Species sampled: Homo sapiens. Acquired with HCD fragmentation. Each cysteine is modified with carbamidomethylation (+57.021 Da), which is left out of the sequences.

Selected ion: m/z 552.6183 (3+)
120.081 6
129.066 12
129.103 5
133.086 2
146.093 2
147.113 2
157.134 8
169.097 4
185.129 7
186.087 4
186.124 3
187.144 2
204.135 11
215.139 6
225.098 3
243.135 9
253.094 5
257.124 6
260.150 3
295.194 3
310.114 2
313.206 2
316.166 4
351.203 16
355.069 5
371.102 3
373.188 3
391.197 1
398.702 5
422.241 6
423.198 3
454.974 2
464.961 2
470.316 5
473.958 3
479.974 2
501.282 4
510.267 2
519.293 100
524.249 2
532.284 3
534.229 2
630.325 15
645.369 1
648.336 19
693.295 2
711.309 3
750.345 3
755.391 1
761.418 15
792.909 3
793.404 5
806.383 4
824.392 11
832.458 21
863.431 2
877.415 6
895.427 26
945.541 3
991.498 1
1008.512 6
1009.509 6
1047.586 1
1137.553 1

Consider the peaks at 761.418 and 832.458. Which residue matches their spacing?
A residue mass of 71.037, that of alanine (A), matches the observed gap of 71.040.

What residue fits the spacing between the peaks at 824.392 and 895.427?
The match is alanine (A): gap 71.035, residue mass 71.037.

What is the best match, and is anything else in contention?
AGQESHTLALEPAFGK - 0.99

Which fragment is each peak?
y1: 147.11
y2: 204.14
y3: 351.20
y4: 422.24
y5: 519.29
y5(2+): 260.15
y6: 648.34
y7: 761.42
y8: 832.46
y9: 945.54
y15(2+): 792.91
b2: 129.07
b3: 257.12
b7: 711.31
b8: 824.39
b9: 895.43
b10: 1008.51
b11: 1137.55
y1-18: 129.10
y2-18: 186.12
y6-18: 630.33
y14-18(2+): 755.39
b7-18: 693.30
b8-18: 806.38
b9-18: 877.42
LA-28 internal: 157.13
PA internal: 169.10
LA internal: 185.13
GQ internal: 186.09
TL-28 internal: 187.14
TL internal: 215.14
SH internal: 225.10
LE internal: 243.14
PAF internal: 316.17
PAFG internal: 373.19
Imm-F: 120.08
y15(2+) 13C: 793.40
b10 13C: 1009.51

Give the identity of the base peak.
Assignment for m/z 519.293: y5, i.e. the last 5 residues (PAFGK), charge 1+.